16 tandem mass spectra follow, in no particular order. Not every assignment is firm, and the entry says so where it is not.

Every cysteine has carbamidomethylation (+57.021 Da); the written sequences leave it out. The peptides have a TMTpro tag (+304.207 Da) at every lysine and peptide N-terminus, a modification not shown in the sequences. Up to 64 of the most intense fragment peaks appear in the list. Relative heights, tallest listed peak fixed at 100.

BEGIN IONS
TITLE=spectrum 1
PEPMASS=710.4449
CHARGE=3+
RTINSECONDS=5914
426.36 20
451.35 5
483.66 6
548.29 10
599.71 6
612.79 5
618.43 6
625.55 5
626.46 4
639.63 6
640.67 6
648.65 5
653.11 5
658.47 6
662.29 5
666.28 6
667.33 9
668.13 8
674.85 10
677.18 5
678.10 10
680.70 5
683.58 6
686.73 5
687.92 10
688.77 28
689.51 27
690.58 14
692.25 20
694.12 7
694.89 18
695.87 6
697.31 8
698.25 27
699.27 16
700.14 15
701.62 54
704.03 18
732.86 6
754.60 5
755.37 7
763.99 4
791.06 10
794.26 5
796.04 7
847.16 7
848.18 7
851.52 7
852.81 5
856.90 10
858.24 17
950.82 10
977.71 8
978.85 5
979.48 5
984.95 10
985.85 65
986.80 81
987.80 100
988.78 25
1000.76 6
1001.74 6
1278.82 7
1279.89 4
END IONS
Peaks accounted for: y4^2 426.36; y6^2 548.29; y4 851.52; y9^2 856.90; b6 1278.82; b6+i 1279.89
Candidates, best first: {"LALKEDKFPR": "fairly confident"}
Matched intensity: 7%

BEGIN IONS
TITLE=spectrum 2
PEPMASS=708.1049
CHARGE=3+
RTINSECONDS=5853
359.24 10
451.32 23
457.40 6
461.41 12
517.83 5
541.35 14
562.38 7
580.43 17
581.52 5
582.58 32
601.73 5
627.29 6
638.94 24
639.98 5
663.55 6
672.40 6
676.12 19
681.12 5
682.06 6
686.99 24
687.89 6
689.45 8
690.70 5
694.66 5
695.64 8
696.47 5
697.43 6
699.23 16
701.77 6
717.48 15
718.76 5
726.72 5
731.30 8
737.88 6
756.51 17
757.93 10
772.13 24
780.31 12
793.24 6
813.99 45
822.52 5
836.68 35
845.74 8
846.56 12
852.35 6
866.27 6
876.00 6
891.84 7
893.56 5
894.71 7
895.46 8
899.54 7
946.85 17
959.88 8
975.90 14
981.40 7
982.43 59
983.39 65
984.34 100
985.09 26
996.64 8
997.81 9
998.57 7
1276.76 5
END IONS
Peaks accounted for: y3^2 359.24; y1 451.32; b3^2 461.41; y2-H2O 562.38; y2 580.43; y2+i 581.52; b5^2 582.58; b6^2 638.94; y3 717.48; b8^2 772.13; b9^2 836.68; y4 846.56; b6 1276.76
Candidates, best first: {"KLALELEHEK": "confident"}
Matched intensity: 25%

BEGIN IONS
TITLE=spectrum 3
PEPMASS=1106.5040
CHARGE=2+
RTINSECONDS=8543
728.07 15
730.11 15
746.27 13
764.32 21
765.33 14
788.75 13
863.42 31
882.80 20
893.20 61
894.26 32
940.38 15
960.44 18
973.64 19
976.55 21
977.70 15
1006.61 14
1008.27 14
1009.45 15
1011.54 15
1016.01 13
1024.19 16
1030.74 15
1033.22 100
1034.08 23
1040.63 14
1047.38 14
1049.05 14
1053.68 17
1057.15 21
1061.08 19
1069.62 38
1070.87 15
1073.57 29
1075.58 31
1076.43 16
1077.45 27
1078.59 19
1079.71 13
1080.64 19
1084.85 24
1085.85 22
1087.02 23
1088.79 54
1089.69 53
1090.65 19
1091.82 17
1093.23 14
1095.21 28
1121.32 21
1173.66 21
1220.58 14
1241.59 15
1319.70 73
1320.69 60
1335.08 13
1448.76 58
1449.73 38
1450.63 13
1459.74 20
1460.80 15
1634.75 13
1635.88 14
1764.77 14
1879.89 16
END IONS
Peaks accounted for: y5-H2O 746.27; y5 764.32; y5+i 765.33; b6 863.42; y6 893.20; y6+i 894.26; b7 976.55; b7+i 977.70; b9 1220.58; b10 1319.70; b10+i 1320.69; b11 1448.76; b11+i 1449.73; b12 1634.75; b12+i 1635.88
Candidates, best first: {"VDASGELEDVEWEDWE": "fairly confident"}
Matched intensity: 31%

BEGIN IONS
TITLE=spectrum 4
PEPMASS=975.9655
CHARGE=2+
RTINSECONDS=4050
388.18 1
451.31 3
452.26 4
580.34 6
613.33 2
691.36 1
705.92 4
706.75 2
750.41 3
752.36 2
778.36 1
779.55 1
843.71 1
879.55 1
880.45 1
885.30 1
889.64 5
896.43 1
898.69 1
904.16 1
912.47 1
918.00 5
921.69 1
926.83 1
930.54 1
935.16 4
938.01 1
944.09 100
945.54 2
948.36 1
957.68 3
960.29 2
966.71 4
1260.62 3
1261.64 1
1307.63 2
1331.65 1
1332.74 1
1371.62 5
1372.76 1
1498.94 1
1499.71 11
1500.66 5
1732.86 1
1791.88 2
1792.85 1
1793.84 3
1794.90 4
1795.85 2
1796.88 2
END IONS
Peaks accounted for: y1 451.31; b1 452.26; y2 580.34; b4 691.36; y5 912.47; y8 1260.62; y8+i 1261.64; b10 1371.62; b10+i 1372.76; y11 1499.71; b11 1500.66
Candidates, best first: {"M[Oxidation]PAASTCCGDEK": "confident"}
Matched intensity: 18%

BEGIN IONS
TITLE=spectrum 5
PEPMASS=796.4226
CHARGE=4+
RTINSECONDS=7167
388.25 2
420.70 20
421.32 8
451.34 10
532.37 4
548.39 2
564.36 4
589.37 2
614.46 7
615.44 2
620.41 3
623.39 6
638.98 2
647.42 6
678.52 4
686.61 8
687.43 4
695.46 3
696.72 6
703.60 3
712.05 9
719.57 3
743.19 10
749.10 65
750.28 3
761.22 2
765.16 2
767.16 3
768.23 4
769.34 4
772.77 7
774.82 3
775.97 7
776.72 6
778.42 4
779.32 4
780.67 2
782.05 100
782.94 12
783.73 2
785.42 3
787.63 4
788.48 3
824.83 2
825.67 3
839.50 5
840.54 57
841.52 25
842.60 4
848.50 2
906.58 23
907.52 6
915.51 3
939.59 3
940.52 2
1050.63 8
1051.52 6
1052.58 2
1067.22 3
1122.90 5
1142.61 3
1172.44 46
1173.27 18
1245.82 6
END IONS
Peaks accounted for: y4^2 420.70; y1 451.34; y2 614.46; y2+i 615.44; b3 620.41; y6^2 686.61; y12^3 712.05; b4 719.57; y4 840.54; y4+i 841.52; b5 848.50; b13^2 906.58; y5 939.59; b7 1050.63; b7+i 1051.52; y12^2 1067.22; b15^2 1172.44
Candidates, best first: {"MAIVESDPEEENYKVPEYK": "confident"}
Matched intensity: 39%

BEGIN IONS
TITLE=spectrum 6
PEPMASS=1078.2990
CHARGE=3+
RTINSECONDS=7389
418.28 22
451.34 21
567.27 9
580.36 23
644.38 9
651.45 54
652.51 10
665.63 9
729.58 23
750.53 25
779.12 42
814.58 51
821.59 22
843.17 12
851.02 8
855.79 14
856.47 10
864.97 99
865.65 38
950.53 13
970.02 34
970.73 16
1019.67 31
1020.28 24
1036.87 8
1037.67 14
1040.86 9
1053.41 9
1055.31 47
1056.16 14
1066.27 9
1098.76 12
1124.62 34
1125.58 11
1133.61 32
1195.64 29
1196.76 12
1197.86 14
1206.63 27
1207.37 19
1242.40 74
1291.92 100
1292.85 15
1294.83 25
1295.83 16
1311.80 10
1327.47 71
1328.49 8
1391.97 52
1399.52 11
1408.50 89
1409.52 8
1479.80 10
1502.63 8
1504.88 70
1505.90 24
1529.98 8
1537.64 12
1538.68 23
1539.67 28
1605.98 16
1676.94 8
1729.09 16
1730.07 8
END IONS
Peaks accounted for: b1 418.28; y1 451.34; y2 580.36; b3 644.38; y3 651.45; y3+i 652.51; b7^2 665.63; b8^2 729.58; y4 750.53; b9^2 779.12; b10^2 814.58; y5 821.59; b11^2 864.97; y6 950.53; b13^2 970.02; b14^2 1019.67; y7 1037.67; b15^2 1055.31; b16^2 1098.76; y8 1124.62; y8+i 1125.58; y9 1195.64; y9+i 1196.76; b18-H2O^2 1197.86; b18^2 1206.63; b19^2 1242.40; b20^2 1291.92; y10 1294.83; y10+i 1295.83; b7-H2O 1311.80; b21^2 1327.47; b22^2 1391.97; y22-H2O^2 1399.52; y22^2 1408.50; y12 1504.88; y12+i 1505.90; y13 1605.98; y14 1676.94; b11 1729.09; b11+i 1730.07
Candidates, best first: {"LPEGKPVQVATPIVASSEAVAEK": "confident"}
Matched intensity: 78%

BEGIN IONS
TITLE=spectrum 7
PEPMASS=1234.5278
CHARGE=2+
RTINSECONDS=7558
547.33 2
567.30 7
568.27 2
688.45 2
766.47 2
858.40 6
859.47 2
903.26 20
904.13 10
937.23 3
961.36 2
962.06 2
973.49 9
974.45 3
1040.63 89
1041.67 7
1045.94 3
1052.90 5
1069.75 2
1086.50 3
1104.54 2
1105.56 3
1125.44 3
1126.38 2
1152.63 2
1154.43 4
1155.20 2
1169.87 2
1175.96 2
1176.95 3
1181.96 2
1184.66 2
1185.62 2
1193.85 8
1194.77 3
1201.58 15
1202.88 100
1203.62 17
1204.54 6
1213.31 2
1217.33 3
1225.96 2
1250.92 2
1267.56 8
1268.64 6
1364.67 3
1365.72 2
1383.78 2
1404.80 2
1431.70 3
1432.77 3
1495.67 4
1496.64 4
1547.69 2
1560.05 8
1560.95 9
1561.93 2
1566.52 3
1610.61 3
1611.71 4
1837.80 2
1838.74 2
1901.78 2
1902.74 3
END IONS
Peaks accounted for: y5 567.30; y5+i 568.27; b5 858.40; b5+i 859.47; b6 973.49; b6+i 974.45; y10 1104.54; b8 1201.58; y11 1267.56; y11+i 1268.64; b9 1364.67; b9+i 1365.72; y13 1495.67; y13+i 1496.64; y14 1610.61; b14 1901.78; b14+i 1902.74
Candidates, best first: {"SMGYDDLDYGMM[Oxidation]SDYGTAR": "tentative", "SMGYDDLDYGM[Oxidation]MSDYGTAR": "tentative"}
Same sequence; the site is what is uncertain.

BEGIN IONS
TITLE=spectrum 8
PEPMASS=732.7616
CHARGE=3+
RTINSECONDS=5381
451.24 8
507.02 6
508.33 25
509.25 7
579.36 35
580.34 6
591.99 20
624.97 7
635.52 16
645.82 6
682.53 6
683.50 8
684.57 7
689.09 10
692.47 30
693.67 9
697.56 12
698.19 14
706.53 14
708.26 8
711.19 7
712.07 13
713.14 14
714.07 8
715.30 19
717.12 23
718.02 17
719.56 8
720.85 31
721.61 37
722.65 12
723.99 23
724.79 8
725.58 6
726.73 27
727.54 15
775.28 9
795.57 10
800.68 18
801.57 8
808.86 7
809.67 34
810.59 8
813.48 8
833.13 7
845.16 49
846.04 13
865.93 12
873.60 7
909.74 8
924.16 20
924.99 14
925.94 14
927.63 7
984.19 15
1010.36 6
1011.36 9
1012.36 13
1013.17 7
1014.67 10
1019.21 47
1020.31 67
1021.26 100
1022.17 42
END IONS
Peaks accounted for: y1 451.24; b4^2 507.02; y3 579.36; y3+i 580.34; b6^2 591.99; b7^2 635.52; b8^2 692.47; y5-H2O 795.57; b10^2 809.67; y5 813.48; b11^2 845.16; b12^2 873.60; y6 927.63; y7 1014.67
Candidates, best first: {"KTSSGLSNSFAGK": "confident"}
Matched intensity: 23%

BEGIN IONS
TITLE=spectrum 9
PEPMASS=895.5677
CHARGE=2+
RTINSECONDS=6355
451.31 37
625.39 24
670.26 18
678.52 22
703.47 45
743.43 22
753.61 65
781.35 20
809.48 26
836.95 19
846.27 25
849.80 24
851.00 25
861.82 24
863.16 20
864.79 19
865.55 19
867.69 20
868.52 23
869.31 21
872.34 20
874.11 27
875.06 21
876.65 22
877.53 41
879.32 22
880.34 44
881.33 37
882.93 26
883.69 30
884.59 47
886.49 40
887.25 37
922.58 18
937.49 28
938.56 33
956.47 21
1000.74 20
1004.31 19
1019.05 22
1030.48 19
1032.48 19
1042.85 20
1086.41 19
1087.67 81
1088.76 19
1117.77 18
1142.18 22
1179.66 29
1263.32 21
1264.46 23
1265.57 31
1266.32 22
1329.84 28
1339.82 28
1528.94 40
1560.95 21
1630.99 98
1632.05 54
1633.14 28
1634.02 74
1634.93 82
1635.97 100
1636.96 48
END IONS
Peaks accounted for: y1 451.31; b4 703.47; y2 883.69; parent-H2O^2 886.49; y4 1087.67; y4+i 1088.76; y6 1329.84; b7 1339.82
Candidates, best first: {"GVLEGFKK": "fairly confident"}
Matched intensity: 15%

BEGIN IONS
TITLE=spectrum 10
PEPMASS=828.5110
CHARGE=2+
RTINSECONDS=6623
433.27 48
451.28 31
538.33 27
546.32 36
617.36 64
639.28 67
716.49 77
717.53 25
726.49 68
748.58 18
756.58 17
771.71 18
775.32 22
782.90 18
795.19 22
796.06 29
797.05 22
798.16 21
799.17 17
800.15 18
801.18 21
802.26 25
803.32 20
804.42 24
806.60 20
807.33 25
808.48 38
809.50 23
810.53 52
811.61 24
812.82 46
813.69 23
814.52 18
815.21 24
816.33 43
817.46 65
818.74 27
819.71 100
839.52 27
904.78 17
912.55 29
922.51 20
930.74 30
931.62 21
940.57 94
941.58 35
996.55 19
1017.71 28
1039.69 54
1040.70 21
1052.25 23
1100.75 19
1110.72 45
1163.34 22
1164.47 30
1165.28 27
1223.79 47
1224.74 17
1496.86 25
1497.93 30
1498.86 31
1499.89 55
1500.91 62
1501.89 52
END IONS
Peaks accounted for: b1 433.27; y1 451.28; y2 538.33; b2 546.32; b3 617.36; y3 639.28; b4 716.49; b4+i 717.53; y4 726.49; b5 817.46; parent-H2O^2 819.71; y5 839.52; b6-H2O 912.55; y6-H2O 922.51; b6 930.74; b6+i 931.62; y6 940.57; y6+i 941.58; b7 1017.71; y7 1039.69; y7+i 1040.70; b8-H2O 1100.75; y8 1110.72; y9 1223.79; y9+i 1224.74
Candidates, best first: {"QLAVTLSTSK": "confident"}
Matched intensity: 51%

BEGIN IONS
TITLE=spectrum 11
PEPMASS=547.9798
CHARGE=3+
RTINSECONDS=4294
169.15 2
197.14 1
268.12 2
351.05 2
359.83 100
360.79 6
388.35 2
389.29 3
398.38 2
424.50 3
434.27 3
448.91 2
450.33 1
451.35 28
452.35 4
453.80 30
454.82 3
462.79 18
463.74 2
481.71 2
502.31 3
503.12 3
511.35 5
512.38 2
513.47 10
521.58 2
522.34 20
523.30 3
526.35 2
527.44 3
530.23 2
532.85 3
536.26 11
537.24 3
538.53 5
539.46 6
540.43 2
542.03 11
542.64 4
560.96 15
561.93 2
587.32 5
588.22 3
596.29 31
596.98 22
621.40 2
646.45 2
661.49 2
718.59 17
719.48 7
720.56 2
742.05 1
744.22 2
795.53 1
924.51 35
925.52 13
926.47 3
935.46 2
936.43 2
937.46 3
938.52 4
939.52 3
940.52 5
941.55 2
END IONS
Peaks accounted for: y4^2 359.83; b6-H2O^2 389.29; y5^2 424.50; y1-NH3 434.27; y1 451.35; y1+i 452.35; b7-H2O^2 453.80; b7^2 462.79; b8-H2O^2 502.31; b8^2 511.35; y2 522.34; y2+i 523.30; b3 536.26; b3+i 537.24; parent-H2O^3 542.03; b9^2 560.96; b10-H2O^2 587.32; b10^2 596.29; y3 621.40; y4 718.59; y4+i 719.48; b7 924.51; b7+i 925.52
Candidates, best first: {"SSGTGTEPVAK": "confident"}
Matched intensity: 74%

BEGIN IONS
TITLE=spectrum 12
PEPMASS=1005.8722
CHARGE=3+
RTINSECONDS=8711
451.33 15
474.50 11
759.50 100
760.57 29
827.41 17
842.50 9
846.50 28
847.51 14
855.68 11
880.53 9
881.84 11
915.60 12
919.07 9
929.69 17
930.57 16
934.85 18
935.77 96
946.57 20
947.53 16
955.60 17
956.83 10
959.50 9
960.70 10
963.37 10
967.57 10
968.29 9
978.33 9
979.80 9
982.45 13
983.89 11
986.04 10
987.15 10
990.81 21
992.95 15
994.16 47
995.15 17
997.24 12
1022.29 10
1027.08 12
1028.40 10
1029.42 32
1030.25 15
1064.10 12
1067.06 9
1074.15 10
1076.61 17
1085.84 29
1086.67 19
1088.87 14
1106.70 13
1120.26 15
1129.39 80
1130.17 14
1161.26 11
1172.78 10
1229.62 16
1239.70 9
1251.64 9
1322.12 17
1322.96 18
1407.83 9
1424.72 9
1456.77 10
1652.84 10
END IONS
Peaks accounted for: y1 451.33; y5 759.50; y5+i 760.57; b13^2 827.41; y6 846.50; y6+i 847.51; b14^2 855.68; b16-H2O^2 946.57; b16^2 955.60; y7 959.50; y16^2 967.57; b17^2 1029.42; y19-H2O^2 1074.15; b18-H2O^2 1076.61; b18^2 1085.84; y8 1106.70; b19-H2O^2 1120.26; b19^2 1129.39; b9 1229.62; b13 1652.84
Candidates, best first: {"ISGECGSSFPQVVGSLFLSPGGPK": "fairly confident"}
Matched intensity: 43%

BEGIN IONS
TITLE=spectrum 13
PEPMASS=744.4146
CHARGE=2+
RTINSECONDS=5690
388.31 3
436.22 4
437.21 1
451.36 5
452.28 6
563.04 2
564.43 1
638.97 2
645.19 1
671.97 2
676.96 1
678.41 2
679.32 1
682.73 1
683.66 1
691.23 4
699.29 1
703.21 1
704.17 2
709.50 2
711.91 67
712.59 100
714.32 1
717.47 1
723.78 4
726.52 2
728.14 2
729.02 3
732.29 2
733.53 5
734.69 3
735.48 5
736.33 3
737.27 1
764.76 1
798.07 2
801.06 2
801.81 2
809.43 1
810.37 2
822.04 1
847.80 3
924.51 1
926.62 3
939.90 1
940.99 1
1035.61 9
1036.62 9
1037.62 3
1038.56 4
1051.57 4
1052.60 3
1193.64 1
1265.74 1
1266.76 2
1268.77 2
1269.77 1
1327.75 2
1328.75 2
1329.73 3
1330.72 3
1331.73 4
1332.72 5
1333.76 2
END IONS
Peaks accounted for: y1 451.36; b1 452.28; b3 678.41; parent-H2O^2 735.48
Candidates, best first: {"M[Oxidation]PEMDLK": "fairly confident"}
Matched intensity: 6%

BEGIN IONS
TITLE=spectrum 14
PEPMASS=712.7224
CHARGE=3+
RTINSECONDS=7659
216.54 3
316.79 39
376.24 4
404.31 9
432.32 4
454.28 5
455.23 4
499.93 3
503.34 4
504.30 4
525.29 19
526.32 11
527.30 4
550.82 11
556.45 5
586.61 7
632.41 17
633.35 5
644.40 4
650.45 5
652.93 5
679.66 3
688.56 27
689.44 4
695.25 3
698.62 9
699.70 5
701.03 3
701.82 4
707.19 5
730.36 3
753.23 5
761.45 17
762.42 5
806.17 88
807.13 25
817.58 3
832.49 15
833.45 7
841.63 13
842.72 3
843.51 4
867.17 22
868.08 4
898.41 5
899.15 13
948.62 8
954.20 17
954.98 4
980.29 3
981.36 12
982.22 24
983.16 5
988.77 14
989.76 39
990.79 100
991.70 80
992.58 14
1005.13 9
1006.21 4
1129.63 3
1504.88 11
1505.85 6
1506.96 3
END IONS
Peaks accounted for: y5^2 or b3^2 316.79; a1 376.24; b1 404.31; y3 432.32; b2 503.34; y8^2 504.30; b8-H2O^2 556.45; y5 or b3 632.41; y11^2 652.93; y12^2 688.56; y6-NH3 730.36; b4 761.45; b4+i 762.42; y14^2 817.58; b5 832.49; b5+i 833.45; y7-NH3 843.51; y15^2 867.17; b15^2 981.36; b8 1129.63; b11 or y13 1504.88
Candidates, best first: {"VVEEAPSIFLDAETRR": "confident"}
Matched intensity: 27%

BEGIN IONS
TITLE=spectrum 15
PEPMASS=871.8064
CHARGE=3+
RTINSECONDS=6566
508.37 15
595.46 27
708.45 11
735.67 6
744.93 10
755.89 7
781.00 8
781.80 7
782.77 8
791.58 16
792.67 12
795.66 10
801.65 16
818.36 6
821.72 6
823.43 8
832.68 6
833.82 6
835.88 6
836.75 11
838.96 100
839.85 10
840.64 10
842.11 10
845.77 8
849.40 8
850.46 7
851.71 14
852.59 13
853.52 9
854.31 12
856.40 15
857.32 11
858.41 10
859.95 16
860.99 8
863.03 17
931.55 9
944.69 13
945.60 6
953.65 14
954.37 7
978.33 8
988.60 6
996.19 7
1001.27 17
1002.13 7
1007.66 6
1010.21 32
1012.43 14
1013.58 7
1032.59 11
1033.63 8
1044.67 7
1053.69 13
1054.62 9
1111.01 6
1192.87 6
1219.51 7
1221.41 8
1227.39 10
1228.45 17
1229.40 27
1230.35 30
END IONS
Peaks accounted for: y2 508.37; y3 595.46; y4 708.45; b11^2 744.93; y13^2 791.58; b12^2 801.65; b4 818.36; y14^2 842.11; b5 931.55; b15-H2O^2 944.69; b15^2 953.65; b16-H2O^2 1001.27; b16^2 1010.21; y7 1012.43; y7+i 1013.58; b6 1032.59; b6+i 1033.63; b17-H2O^2 1044.67; b17^2 1053.69
Candidates, best first: {"RDLELTPNSGTLCGSLSGK": "confident"}
Matched intensity: 32%

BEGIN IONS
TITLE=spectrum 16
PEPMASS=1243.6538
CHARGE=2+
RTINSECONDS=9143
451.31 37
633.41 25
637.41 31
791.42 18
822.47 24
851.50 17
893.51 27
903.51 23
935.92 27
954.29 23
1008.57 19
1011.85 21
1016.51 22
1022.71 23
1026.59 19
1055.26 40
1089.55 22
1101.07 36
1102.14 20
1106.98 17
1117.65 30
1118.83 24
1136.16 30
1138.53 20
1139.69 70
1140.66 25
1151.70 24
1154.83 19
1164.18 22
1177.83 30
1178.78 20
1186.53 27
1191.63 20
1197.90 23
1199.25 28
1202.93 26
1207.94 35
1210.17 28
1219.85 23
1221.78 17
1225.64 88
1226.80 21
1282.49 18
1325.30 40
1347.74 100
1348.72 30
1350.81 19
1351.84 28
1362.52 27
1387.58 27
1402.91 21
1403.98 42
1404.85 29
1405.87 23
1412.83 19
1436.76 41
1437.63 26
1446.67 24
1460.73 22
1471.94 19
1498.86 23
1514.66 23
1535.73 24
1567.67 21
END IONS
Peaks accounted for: y5 637.41; y7 851.50; b7-H2O 1008.57; b7 1026.59; b8 1139.69; b8+i 1140.66; y12 1347.74; y12+i 1348.72; y13 1460.73
Candidates, best first: {"DTSLASFIPAVNDLTSDLFR": "tentative"}

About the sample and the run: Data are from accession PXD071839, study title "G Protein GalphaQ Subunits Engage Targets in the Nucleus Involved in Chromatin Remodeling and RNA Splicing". The biological material was derived from Homo sapiens. Recorded for this sample: strain: HEK293A; material: cells; extract: streptavidin pulldown of biotinylated proteins; multiplexed conditions: Galphaq(Q209L)-TurboID, Galphaq(wild type)-TurboID, TurboID-CaaX control. Digestion was done with trypsin. Note that the data were acquired on Orbitrap Fusion with CID fragmentation. Fragments were measured at unit resolution, so match them within 0.5 m/z.